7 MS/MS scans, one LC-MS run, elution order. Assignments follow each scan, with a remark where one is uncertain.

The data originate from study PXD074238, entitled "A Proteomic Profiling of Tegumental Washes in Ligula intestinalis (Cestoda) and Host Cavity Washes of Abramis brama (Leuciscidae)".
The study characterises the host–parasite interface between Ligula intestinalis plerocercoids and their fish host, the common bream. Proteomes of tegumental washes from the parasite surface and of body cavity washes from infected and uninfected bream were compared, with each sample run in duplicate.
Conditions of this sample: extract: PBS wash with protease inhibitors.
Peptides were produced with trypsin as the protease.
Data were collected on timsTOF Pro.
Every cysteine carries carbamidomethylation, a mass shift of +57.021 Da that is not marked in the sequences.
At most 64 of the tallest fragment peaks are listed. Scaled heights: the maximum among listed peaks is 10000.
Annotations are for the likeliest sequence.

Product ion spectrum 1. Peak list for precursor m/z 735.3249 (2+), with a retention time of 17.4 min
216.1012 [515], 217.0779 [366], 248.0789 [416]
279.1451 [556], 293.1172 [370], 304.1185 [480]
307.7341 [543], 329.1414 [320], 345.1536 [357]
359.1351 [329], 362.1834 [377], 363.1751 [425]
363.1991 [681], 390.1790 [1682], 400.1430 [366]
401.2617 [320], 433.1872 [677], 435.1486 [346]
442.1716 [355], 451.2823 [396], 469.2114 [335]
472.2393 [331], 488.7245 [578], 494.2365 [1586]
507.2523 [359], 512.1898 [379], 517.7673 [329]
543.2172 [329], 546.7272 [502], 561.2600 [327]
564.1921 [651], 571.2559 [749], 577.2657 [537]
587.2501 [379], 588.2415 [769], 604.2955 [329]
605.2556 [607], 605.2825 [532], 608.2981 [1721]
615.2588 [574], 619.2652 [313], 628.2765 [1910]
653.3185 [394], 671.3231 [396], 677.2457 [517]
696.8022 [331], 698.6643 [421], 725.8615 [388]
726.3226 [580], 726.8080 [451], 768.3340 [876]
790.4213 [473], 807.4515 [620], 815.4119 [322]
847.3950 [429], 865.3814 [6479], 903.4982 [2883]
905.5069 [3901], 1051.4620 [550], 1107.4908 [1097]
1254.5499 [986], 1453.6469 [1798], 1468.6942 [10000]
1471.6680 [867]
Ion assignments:
216.1012 b2
345.1536 b3-18
363.1991 y3
390.1790 int QFGG
433.1872 y8(2+)
507.2523 y5
587.2501 b6-18
588.2415 b6-17
608.2981 y6
619.2652 y12-17(2+)
726.3226 prec-18(2+)
726.8080 prec-17(2+)
768.3340 y7
865.3814 y8
1107.4908 y11
1254.5499 y12
Rank 1: SQFGGQPCTGSSTR
Match confidence: confident, 99%
Runners-up: none

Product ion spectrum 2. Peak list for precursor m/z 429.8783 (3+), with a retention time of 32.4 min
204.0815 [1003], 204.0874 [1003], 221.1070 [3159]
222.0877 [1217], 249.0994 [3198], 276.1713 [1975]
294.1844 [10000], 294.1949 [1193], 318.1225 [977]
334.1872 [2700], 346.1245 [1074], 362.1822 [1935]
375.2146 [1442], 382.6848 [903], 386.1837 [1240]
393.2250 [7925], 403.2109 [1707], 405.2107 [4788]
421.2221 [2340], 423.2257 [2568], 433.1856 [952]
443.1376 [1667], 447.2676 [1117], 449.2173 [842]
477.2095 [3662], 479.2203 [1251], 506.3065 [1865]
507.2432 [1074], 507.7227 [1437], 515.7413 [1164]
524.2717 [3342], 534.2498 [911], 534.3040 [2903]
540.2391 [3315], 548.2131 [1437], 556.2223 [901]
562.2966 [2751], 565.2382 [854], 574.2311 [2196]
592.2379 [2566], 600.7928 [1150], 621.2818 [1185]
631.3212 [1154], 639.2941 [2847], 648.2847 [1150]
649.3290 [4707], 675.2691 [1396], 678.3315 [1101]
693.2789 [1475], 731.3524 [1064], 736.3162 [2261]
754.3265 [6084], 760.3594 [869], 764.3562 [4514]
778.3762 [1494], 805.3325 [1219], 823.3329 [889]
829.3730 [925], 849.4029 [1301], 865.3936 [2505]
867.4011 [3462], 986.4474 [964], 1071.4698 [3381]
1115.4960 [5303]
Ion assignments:
276.1713 y2-18
294.1844 y2
334.1872 int LT[Dehydrated]H
346.1245 int DTE
382.6848 b7(2+)
393.2250 a4
403.2109 b4-18
405.2107 y3-18
421.2221 b4
423.2257 y3
449.2173 int T[Dehydrated]HLD
506.3065 a5
507.2432 y4-17
524.2717 y4
534.3040 b5
600.7928 y10(2+)
621.2818 y5-18
631.3212 b6-18
639.2941 y5
649.3290 b6
736.3162 y6-18
754.3265 y6
764.3562 b7
849.4029 y7-18
865.3936 b8
867.4011 y7
986.4474 y8-18
Rank 1: SLT[Dehydrated]HLDDTEFK
Match confidence: likely, 65%
Runners-up: S[Dehydrated]LTHLDDTEFK (unlikely, 15%)
The site of the modification is ambiguous.

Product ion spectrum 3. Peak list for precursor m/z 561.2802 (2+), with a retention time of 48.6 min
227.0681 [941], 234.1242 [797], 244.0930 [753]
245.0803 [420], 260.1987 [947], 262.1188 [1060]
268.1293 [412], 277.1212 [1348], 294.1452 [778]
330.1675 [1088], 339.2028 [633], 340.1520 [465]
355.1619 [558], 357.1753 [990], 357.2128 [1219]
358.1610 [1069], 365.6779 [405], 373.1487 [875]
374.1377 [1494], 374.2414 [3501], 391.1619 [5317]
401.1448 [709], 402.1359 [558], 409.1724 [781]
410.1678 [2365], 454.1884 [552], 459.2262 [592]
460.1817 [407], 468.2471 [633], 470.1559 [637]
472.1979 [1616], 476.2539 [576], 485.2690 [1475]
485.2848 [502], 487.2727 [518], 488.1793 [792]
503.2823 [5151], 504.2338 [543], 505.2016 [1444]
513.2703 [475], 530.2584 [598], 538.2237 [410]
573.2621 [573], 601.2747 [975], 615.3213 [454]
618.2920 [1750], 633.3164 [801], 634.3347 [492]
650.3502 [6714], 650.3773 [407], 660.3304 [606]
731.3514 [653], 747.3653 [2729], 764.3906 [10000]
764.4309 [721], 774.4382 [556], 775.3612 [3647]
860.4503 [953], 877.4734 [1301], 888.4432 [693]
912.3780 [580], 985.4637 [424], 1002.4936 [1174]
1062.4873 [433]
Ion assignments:
227.0681 b2-18
234.1242 int NF-28
244.0930 int EN
245.0803 b2
260.1987 y2
262.1188 int NF
330.1675 a3
340.1520 b3-18
357.1753 int ENL
357.2128 y3-17
358.1610 b3
373.1487 int NFE-18
374.2414 y3
391.1619 int NFE
454.1884 b4-18
472.1979 b4
485.2690 y4-18
503.2823 y4
505.2016 int NFEN
633.3164 y5-17
650.3502 y5
747.3653 y6-17
764.3906 y6
860.4503 y7-17
877.4734 y7
Rank 1: [Formyl]-TDLNFENLK
Match confidence: probable, 90%
Runners-up: none

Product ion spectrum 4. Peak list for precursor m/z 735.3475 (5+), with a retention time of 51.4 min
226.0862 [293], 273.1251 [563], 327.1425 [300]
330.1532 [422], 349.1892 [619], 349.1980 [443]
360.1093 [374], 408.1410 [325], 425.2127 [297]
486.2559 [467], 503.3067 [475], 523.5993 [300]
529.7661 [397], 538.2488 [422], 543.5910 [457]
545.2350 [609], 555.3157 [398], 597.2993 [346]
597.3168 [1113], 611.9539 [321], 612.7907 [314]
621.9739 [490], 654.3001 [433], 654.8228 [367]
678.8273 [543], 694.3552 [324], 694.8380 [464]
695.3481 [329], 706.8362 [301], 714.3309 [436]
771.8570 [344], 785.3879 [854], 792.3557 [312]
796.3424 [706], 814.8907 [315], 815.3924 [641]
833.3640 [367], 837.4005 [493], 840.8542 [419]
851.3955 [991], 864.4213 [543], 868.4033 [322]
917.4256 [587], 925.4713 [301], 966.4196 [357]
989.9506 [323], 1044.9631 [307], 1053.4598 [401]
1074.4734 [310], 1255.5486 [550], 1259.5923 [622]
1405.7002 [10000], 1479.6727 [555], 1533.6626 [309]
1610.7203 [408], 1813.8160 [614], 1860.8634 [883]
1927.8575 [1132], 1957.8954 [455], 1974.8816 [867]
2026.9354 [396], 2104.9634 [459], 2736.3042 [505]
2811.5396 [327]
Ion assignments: -
Rank 1: no confident match

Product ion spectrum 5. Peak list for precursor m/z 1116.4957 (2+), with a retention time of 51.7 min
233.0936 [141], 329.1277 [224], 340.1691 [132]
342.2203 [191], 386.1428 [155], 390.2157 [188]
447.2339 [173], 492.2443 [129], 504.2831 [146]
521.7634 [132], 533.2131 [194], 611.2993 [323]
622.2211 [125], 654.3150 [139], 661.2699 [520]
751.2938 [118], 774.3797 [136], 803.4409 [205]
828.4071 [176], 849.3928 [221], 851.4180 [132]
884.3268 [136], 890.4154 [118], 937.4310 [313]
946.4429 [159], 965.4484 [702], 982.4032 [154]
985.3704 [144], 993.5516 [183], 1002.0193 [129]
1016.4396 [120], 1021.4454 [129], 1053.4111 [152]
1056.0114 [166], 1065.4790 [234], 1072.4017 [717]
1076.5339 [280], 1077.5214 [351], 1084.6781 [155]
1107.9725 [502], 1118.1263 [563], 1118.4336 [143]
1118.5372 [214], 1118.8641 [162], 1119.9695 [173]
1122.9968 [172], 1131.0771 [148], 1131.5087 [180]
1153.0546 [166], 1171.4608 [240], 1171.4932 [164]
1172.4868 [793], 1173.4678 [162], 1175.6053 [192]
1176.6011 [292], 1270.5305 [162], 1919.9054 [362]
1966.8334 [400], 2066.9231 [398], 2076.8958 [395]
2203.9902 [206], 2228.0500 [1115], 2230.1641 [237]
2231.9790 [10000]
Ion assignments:
329.1277 b2
386.1428 b3
390.2157 y3
447.2339 y4
533.2131 b4
661.2699 b5
937.4310 b7
965.4484 y9
1065.4790 b8
1107.9725 prec-17(2+)
2066.9231 y18
2231.9790 prec
Rank 1: [Formyl]-HYGFQLYQSDPSGNYGGWK
Match confidence: possible, 40%
Runners-up: none

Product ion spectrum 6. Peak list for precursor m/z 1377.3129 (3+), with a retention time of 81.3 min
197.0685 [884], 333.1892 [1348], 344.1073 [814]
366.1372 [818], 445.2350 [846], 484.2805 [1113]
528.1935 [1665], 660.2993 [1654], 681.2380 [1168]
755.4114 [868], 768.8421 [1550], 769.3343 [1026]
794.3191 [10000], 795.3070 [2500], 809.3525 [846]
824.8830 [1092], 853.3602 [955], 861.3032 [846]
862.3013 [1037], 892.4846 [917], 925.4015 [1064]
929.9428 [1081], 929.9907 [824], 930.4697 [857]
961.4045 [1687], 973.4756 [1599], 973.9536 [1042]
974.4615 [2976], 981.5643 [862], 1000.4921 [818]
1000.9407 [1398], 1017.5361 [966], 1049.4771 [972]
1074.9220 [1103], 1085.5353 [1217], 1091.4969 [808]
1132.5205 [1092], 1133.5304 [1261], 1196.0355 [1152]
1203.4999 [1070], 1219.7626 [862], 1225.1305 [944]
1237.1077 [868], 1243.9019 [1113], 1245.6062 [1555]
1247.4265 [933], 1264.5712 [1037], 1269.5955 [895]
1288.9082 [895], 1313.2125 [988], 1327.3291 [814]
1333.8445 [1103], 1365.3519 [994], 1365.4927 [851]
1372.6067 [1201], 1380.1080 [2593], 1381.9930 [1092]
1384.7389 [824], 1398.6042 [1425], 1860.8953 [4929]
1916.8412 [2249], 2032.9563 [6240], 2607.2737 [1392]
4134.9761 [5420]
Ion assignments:
333.1892 int KGF
660.2993 y11(2+)
794.3191 b7
824.8830 y14(2+)
929.9428 y16(2+)
973.4756 y17(2+)
1132.5205 b10
1133.5304 b10 iso1
1203.4999 y10-17
1245.6062 b11
2032.9563 y18
Rank 1: IYEDSDAPLQLKGFYEEVSSPLLSEVNFHYPDNTVN
Match confidence: possible, 60%
Runners-up: none

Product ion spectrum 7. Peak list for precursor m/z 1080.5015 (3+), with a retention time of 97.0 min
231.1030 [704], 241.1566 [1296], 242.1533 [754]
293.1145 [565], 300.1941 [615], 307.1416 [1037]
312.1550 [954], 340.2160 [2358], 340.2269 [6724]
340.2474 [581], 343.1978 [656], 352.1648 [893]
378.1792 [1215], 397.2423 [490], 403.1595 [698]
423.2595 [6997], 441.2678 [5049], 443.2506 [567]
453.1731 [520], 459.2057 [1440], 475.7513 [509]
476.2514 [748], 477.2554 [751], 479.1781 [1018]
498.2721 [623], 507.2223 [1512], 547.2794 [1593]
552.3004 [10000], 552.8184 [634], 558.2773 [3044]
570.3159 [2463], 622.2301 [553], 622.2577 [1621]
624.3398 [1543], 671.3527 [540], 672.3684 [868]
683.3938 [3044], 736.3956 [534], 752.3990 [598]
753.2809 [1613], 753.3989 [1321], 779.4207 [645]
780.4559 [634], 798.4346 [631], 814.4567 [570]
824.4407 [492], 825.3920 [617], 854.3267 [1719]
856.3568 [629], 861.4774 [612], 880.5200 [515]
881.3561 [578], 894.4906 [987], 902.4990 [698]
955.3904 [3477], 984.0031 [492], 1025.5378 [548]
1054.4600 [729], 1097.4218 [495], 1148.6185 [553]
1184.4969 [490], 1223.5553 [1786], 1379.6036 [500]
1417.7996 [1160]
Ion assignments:
241.1566 b2
293.1145 int YE
307.1416 y2
340.2269 b3
378.1792 y3
423.2595 b4-18
441.2678 b4
443.2506 int IVTE
459.2057 int TEID
479.1781 int EGYE
507.2223 y4
552.3004 b5-18
570.3159 b5
622.2577 y5
683.3938 b6
753.2809 y6
798.4346 b7
854.3267 y7
955.3904 y8
1054.4600 y9
Rank 1: [Formyl]-VIVTEIDPINALQAAMEGYEVTTMDEACK
Match confidence: probable, 90%
Runners-up: none